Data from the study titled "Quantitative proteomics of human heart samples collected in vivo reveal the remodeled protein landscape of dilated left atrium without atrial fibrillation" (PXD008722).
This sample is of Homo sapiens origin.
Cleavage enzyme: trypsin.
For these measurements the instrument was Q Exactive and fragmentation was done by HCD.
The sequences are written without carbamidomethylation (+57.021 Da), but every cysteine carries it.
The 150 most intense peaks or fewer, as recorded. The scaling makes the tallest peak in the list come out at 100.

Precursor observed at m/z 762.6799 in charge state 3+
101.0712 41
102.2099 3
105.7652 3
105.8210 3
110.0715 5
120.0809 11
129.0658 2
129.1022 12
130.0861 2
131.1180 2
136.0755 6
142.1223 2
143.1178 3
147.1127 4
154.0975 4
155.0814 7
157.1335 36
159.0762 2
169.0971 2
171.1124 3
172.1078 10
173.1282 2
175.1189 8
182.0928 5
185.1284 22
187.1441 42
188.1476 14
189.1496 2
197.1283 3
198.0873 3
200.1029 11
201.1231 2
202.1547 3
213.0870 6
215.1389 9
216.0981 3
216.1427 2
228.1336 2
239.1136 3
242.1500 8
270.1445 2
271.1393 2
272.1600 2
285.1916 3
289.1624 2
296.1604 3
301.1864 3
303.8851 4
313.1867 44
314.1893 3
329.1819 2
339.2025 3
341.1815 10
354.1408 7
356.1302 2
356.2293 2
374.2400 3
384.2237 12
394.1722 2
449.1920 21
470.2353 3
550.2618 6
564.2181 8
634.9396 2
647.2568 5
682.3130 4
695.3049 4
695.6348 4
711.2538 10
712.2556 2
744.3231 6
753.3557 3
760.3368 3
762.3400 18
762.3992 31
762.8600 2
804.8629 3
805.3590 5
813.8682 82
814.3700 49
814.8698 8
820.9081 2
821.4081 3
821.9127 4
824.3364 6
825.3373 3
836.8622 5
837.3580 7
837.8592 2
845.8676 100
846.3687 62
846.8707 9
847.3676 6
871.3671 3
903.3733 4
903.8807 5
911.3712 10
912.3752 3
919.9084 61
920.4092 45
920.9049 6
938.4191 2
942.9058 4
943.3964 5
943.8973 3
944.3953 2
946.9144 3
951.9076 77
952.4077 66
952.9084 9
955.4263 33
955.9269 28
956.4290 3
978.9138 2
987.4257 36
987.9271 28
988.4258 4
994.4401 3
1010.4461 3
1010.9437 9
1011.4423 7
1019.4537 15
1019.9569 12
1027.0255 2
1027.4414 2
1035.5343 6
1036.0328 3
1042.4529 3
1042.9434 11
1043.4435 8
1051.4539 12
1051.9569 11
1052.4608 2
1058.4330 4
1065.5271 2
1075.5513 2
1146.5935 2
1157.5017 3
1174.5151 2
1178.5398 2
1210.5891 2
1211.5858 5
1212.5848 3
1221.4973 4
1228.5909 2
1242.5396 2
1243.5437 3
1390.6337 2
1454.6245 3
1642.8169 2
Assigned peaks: 175.1189 (y1) | 289.1624 (y2) | 449.1920 (y3) | 564.2181 (y4) | 711.2538 (y5) | 356.1302 (y5^2) | 824.3364 (y6) | 911.3712 (y7) | 1058.4330 (y8) | 1221.4973 (y9) | 845.8676 (y13^2) | 903.3733 (y14^2) | 951.9076 (y15^2) | 987.4257 (y16^2) | 1051.4539 (y17^2) | 185.1284 (b2) | 313.1867 (b3) | 384.2237 (b4) | 1065.5271 (b10) | 1228.5909 (b11) | 647.2568 (y5-64) | 760.3368 (y6-64) | 847.3676 (y7-64) | 994.4401 (y8-64) | 1157.5017 (y9-64) | 813.8682 (y13-64^2) | 836.8622 (y13-18^2) | 837.3580 (y13-17^2) | 919.9084 (y15-64^2) | 942.9058 (y15-18^2) | 955.4263 (y16-64^2) | 978.9138 (y16-17^2) | 1019.4537 (y17-64^2) | 1042.4529 (y17-18^2) | 1042.9434 (y17-17^2) | 296.1604 (b3-17) | 1210.5891 (b11-18) | 157.1335 (a2) | 285.1916 (a3) | 356.2293 (a4) | 169.0971 (internal AP) | 172.1078 (internal QA-28) | 173.1282 (internal SL-28) | 200.1029 (internal QA) | 201.1231 (internal SL) | 213.0870 (internal PD) | 242.1500 (internal LQ) | 470.2353 (internal DPTR) | 682.3130 (internal PDPTRD) | 101.0712 (immonium Q) | 120.0809 (immonium F) | 136.0755 (immonium Y) | 314.1893 (b3+i) | 712.2556 (y5+i) | 814.3700 (y13-64^2+i) | 814.8698 (y13-64^2+2i) | 825.3373 (y6+i) | 837.8592 (y13-17^2+i) | 846.3687 (y13^2+i) | 846.8707 (y13^2+2i) | 903.8807 (y14^2+i) | 912.3752 (y7+i) | 920.4092 (y15-64^2+i) | 920.9049 (y15-64^2+2i) | 952.4077 (y15^2+i) | 952.9084 (y15^2+2i) | 955.9269 (y16-64^2+i) | 956.4290 (y16-64^2+2i) | 987.9271 (y16^2+i) | 988.4258 (y16^2+2i) | 1019.9569 (y17-64^2+i) | 1043.4435 (y17-17^2+i) | 1051.9569 (y17^2+i) | 1052.4608 (y17^2+2i)
Candidates:
1. ALQAPDPTRDYFSLM[Oxidation]DCNR (99%)
PTMs: oxidation on M15; Molecular formula: C96H148N28O33S2; Mass error: -1.2 ppm; Intensity explained: 76%; From protein: Iron-sulfur cluster co-chaperone protein HscB (HSCB, Q8IWL3); Measured neutral mass: 2285.018 Da; Order not shown by the fragments: A1-L2, P7-D10